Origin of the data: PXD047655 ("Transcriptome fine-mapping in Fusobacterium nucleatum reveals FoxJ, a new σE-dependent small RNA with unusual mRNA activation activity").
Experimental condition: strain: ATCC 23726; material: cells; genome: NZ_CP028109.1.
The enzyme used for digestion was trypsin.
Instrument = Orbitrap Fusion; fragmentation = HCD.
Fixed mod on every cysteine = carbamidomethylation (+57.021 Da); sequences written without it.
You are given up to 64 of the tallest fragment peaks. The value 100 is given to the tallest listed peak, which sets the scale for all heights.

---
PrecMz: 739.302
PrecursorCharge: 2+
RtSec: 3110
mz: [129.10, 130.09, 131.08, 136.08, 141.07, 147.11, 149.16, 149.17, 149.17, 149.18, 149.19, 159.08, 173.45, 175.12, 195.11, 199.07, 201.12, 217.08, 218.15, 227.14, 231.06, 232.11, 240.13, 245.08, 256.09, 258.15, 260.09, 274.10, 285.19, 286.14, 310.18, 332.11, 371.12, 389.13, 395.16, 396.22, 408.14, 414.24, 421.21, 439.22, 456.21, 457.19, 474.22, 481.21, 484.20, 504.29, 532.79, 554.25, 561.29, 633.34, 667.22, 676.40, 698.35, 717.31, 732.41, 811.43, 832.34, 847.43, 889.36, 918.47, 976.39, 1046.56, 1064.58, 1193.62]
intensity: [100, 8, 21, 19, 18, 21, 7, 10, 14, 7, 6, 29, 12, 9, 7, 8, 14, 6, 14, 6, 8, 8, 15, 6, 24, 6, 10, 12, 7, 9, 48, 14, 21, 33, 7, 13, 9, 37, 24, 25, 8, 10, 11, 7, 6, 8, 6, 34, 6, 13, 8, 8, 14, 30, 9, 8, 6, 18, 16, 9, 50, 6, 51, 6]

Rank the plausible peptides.
GTDDISGDYN[+0.9840]EYK
Reliability: near certain, 99%

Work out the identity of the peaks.
y1+ at 147.11; y2+ at 310.18; y3+ at 439.22; y4+ at 554.25; y5+ at 717.31; y6+ at 832.34; y7+ at 889.36; y8+ at 976.39; b2+ at 159.08; b3+ at 274.10; b4+ at 389.13; y1-H2O+ at 129.10; y1-NH3+ at 130.09; y3-H2O+ at 421.21; b2-H2O+ at 141.07; b3-H2O+ at 256.09; b4-H2O+ at 371.12; b5-H2O+ at 484.20; a2+ at 131.08; int(TD-H2O) at 199.07; int(IS) at 201.12; int(TD) at 217.08; int(DD) at 231.06; int(ISG-H2O) at 240.13; int(N[+0.9840]E) at 245.08; int(ISG) at 258.15; int(SGD) at 260.09; int(TDD) at 332.11; int(YN[+0.9840]E) at 408.14; immonium Y at 136.08

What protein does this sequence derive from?
DUF4367 domain-containing protein (HMPREF0397_0255, D5RAM0), residues 105 to 117.